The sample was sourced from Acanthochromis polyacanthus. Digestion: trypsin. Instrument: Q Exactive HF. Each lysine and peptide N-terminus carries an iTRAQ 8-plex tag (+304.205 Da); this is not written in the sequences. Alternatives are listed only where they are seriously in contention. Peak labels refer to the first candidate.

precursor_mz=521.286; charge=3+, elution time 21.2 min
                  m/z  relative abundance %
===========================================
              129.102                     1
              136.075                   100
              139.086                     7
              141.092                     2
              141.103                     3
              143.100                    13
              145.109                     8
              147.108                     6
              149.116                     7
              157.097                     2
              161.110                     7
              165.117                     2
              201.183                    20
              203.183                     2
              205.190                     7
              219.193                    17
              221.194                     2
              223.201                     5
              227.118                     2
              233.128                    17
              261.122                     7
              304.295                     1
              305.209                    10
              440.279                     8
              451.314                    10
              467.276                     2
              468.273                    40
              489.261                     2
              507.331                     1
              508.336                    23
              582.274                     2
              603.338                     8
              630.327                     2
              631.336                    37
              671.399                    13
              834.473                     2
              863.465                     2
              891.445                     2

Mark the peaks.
{"451.314": "y1 +K", "508.336": "y2 +G", "671.399": "y3 +Y", "468.273": "b1 +Y", "631.336": "b2 +Y", "891.445": "b4 +PY", "440.279": "a1", "603.338": "a2", "233.128": "internal YP-28", "261.122": "internal YP", "136.075": "imm. Y", "305.209": "tag ion"}

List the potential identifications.
YYPYYGK 0.99

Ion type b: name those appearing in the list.
b1, b2 and b4.

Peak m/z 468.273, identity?
m/z 468.273: b1, the first residue (Y), charge 1+.

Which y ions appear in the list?
y1, y2 and y3.

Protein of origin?
Sodium/potassium-transporting ATPase subunit beta (A0A3Q1GEV4), residues 281 to 287; number of other genes with the same peptide: 5.